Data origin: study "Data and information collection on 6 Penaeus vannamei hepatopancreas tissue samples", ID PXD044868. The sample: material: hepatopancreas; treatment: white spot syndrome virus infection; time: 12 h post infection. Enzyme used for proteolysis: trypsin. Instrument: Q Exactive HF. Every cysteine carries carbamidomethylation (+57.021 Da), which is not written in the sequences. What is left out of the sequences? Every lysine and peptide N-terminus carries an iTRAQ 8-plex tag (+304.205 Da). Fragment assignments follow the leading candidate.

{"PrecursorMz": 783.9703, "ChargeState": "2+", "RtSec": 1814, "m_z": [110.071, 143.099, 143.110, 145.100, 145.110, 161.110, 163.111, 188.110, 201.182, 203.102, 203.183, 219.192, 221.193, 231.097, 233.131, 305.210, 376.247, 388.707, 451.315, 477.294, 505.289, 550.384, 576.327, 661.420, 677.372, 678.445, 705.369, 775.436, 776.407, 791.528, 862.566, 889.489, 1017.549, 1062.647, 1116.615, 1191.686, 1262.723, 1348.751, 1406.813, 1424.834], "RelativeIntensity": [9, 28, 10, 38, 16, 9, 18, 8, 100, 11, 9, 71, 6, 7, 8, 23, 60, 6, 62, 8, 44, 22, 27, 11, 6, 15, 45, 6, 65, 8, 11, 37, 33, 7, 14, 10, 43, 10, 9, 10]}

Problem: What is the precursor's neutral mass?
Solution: 1565.926 Da, obtained as 2 × (m/z − 1.00728).

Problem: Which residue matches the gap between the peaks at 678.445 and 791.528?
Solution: They sit 113.083 apart, and that matches leucine or isoleucine (L/I) (residue mass 113.084).

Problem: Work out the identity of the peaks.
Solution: 776.41 b5, 451.32 y1, 376.25 b1, 705.37 b4, 505.29 b2, 889.49 b6, 1017.55 b7, 576.33 b3, 305.21 cleaved tag, 550.38 y2, 678.45 y3, 1116.62 b8, 862.57 y5, 661.42 y3-NH3, 1191.69 y8, 477.29 a2, 791.53 y4, 1062.65 y7, 677.37 a4

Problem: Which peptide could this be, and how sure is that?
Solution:
#1 AEAEAIQVK (99%)

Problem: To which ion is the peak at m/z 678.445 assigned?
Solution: The ion y3 accounts for m/z 678.445: the last 3 residues (QVK), charge 1+.

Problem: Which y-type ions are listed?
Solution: y1, y2, y3, y4, y5, y7 and y8.